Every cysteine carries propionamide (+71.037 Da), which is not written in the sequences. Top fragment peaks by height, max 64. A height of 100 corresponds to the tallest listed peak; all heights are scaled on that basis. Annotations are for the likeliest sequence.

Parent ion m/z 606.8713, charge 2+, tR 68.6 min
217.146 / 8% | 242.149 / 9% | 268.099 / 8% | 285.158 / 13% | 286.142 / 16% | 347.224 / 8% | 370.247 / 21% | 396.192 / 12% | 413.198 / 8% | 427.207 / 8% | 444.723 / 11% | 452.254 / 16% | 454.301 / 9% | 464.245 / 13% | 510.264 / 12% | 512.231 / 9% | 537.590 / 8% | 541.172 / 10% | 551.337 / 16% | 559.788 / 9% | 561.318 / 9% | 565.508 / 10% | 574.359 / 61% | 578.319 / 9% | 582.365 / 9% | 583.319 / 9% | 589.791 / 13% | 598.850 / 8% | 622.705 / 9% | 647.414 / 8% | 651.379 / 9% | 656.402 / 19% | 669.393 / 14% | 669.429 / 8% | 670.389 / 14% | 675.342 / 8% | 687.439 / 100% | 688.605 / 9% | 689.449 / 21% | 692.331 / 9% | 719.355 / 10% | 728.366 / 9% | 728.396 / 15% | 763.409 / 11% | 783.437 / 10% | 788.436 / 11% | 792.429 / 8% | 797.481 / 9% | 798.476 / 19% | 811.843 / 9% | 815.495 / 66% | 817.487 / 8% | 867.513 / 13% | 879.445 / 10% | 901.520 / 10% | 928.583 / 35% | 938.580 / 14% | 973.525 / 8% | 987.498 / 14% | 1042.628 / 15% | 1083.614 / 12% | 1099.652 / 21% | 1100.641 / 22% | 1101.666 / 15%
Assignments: 347.224: y3; 574.359: y5; 687.439: y6; 815.495: y7; 928.583: y8; 1042.628: y9; 1099.652: y10; 285.158: b3; 669.429: y6-H2O; 797.481: y7-H2O; 798.476: y7-NH3; 454.301: internal LNLL
Peptide matches:
1. LGNLQLNLLSK (0.99)
Modified residues: none
Calculated monoisotopic mass: 1211.7238 Da
Precursor error: +3.5 ppm
Explained intensity: 38%
Cleavages seen: 7 of 10
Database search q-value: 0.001
Protein: Exocyst complex component 7 (EXOC7, Q9UPT5)
Taxon: Homo sapiens
Neutral mass: 1211.728 Da
Stretches of unproven order: N7-L8, L9-K11

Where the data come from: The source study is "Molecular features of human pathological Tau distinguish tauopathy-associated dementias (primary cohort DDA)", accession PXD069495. This sample is of Homo sapiens origin. The sample: material: cerebral cortex; clinical group: chronic traumatic encephalopathy; extract: sarkosyl-insoluble fraction. The sample was digested using trypsin. What were the spectra measured on? timsTOF Pro.